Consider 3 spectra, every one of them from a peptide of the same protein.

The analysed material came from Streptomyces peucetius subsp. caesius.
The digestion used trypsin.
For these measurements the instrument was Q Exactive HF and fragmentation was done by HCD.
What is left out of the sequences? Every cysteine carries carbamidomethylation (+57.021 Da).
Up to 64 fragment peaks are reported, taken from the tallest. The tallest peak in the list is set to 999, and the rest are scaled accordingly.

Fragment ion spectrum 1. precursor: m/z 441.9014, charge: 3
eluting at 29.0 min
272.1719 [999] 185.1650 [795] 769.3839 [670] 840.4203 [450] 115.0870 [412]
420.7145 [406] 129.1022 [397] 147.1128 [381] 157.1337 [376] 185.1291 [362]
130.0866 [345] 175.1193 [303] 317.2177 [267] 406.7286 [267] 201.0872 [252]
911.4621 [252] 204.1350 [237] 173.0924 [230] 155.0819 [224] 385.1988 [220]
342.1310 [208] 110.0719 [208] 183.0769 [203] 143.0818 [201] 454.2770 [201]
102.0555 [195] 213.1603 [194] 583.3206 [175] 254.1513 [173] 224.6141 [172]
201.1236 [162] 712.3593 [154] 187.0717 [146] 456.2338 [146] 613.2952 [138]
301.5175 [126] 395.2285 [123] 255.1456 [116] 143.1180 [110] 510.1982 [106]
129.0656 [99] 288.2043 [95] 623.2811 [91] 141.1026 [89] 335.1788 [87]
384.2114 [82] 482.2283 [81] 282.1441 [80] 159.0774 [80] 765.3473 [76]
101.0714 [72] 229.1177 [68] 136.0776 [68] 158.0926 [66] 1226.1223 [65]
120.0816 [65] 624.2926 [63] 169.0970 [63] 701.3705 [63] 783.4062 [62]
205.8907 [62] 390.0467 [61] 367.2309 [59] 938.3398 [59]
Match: EAVLAAGEEHGLK, 0.99
Interpreted peaks:
769.3839	y7+
840.4203	y8+
420.7145	y8++
129.1022	y1-H2O+
147.1128	y1+
130.0866	y1-NH3+
317.2177	y3+
201.0872	b2+
911.4621	y9+
173.0924	a2+
385.1988	y7++
110.0719	Imm-H
183.0769	b2-H2O+
454.2770	y4+
102.0555	a1+
583.3206	y5+
712.3593	y6+
456.2338	y9++
395.2285	b4-H2O+
282.1441	b3-H2O+

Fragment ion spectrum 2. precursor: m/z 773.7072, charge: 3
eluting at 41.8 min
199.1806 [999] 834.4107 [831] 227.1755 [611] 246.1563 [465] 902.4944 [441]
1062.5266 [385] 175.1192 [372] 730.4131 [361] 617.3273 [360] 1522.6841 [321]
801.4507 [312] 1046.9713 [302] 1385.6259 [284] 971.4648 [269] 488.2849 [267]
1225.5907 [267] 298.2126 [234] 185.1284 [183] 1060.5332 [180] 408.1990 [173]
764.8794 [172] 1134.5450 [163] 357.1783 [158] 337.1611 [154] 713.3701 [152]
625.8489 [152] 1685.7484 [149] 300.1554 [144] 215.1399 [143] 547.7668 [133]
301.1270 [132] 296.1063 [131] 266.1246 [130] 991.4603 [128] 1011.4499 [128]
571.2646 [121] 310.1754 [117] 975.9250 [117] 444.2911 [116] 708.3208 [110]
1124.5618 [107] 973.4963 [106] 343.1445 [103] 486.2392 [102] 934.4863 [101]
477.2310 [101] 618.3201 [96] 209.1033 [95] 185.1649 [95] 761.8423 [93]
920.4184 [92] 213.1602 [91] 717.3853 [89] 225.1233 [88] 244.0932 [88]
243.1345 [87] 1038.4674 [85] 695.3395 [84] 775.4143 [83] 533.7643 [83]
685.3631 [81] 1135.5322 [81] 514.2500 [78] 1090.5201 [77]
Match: LLAAGHAYHCYCTALELEAR, 0.99
Interpreted peaks:
199.1806	a2+
227.1755	b2+
246.1563	y2+
902.4944	y8+
1062.5266	y9+
175.1192	y1+
730.4131	y6+
617.3273	y5+
1522.6841	y12+
801.4507	y7+
1046.9713	y18++
1385.6259	y11+
488.2849	y4+
1225.5907	y10+
298.2126	b3+
185.1284	LA internal
337.1611	AAGH internal
1685.7484	y13+
215.1399	LE-CO internal
547.7668	b10++
266.1246	AGH internal
1011.4499	y17++
975.9250	y16++
934.4863	b9+
209.1033	HA internal
761.8423	y12++
225.1233	LE-H2O internal
243.1345	LE internal
1038.4674	y18-NH3++

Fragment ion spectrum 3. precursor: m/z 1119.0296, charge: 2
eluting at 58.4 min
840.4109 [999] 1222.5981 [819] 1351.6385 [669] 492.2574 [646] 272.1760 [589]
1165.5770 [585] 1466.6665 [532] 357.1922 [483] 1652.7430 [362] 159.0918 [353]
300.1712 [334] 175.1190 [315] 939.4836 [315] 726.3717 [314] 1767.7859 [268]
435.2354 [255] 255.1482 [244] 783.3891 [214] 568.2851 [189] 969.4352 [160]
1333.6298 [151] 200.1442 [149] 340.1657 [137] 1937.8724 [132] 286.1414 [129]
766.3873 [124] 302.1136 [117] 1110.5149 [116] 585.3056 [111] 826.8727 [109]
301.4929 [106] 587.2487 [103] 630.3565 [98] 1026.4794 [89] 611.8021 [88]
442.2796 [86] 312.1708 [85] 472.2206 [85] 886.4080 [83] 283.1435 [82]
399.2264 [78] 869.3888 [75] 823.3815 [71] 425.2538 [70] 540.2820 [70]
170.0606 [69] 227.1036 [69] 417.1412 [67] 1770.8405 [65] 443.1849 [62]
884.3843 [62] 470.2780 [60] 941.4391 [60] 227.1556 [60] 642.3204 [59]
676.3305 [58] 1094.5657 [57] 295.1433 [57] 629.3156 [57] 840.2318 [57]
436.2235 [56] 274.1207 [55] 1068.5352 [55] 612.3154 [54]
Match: WLGLDWDEGPEVGGPHGPYR, 0.99
Interpreted peaks:
840.4109	y8+
1222.5981	y12+
1351.6385	y13+
492.2574	y4+
272.1760	a2+
1165.5770	y11+
1466.6665	y14+
357.1922	b3+
1652.7430	y15+
159.0918	Imm-W
300.1712	b2+
175.1190	y1+
939.4836	y9+
726.3717	y6+
1767.7859	y16+
435.2354	y3+
783.3891	y7+
969.4352	y18++
1333.6298	y13-H2O+
1937.8724	y18+
286.1414	GLD internal
302.1136	DW internal
1110.5149	precursor-NH3++
585.3056	b5+
826.8727	y15++
611.8021	y12++
442.2796	a4+
472.2206	GLDW internal
886.4080	b7+
399.2264	LGLD internal
823.3815	y8-NH3+
227.1036	PE internal
417.1412	DWD internal
884.3843	y16++
470.2780	b4+
941.4391	b18-H2O++
676.3305	y13++
629.3156	y5+
274.1207	DW-CO internal

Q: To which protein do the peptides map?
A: Glutamate--tRNA ligase (gltX, A0ABY6IC94).

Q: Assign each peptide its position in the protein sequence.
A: WLGLDWDEGPEVGGPHGPYR (67-86), LLAAGHAYHCYCTALELEAR (101-120), EAVLAAGEEHGLK (434-446).

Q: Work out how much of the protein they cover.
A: Coverage 11% (53/492 residues).